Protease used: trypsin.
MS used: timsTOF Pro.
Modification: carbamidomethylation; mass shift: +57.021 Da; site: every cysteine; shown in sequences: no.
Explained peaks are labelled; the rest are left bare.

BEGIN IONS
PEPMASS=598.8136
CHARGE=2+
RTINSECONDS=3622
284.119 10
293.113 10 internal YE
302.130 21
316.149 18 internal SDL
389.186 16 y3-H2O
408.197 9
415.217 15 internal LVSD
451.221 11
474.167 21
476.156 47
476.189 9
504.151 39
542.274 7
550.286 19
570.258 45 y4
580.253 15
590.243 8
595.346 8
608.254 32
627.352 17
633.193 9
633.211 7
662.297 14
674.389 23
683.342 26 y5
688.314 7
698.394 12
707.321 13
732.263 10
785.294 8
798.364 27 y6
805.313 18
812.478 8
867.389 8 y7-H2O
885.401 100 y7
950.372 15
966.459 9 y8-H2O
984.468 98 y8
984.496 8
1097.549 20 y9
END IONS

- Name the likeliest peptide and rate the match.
  #1 VLVSDLYEMK (99%)

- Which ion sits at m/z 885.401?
  m/z 885.401 represents y7, namely the last 7 residues (SDLYEMK), charge 1+.